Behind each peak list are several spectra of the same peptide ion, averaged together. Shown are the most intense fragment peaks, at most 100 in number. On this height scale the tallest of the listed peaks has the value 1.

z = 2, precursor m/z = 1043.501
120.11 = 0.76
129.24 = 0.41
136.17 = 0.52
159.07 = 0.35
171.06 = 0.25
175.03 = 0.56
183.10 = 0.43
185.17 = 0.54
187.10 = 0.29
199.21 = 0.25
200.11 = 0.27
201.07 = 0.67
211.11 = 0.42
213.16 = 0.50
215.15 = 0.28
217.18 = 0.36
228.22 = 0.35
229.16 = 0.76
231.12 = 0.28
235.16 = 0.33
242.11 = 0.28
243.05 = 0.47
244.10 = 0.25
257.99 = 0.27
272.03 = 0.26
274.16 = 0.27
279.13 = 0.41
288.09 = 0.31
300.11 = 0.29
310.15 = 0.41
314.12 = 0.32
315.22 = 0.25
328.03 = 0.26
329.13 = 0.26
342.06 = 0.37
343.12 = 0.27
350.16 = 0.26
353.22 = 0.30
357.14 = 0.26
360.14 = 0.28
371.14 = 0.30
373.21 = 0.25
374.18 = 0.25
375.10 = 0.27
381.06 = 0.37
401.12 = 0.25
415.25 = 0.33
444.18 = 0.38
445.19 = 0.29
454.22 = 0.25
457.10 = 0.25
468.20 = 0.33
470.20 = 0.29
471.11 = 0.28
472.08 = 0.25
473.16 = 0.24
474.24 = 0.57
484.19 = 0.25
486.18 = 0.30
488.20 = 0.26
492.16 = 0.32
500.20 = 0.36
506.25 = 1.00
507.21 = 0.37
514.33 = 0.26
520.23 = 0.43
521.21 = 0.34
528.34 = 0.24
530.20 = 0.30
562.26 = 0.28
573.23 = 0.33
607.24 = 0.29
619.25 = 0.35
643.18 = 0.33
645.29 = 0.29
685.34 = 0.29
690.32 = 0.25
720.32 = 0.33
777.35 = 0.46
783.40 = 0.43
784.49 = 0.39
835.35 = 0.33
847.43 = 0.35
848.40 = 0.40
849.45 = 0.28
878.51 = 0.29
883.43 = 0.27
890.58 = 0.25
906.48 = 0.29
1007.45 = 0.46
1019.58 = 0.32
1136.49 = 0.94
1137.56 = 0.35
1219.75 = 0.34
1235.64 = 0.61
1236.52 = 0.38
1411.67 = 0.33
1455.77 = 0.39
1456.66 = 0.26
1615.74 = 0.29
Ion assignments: 120.11: Imm-F, 136.17: Imm-Y, 159.07: Imm-W, 175.03: y1, 201.07: a2, 211.11: b2-H2O, 229.16: b2, 288.09: y2, 314.12: a3, 342.06: b3, 474.24: y3, 573.23: y4, 720.32: y5, 777.35: y6, 878.51: y7, 1007.45: y8, 1136.49: y9, 1137.56: y9 isotope, 1235.64: y10, 1236.52: y10 isotope, 1455.77: y12, 1456.66: y12 isotope, 1615.74: y13
Sequences that fit:
#1 DIIEC(cam)GYVEETGFVWLR: confident, 99%
Bonds covered: 14 of 16; Stretches of unproven order: D1-I2, G6-Y7

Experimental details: The sample is from Zea mays. Fragmented by HCD. Low-resolution MS/MS; allow 0.5 m/z on fragment masses.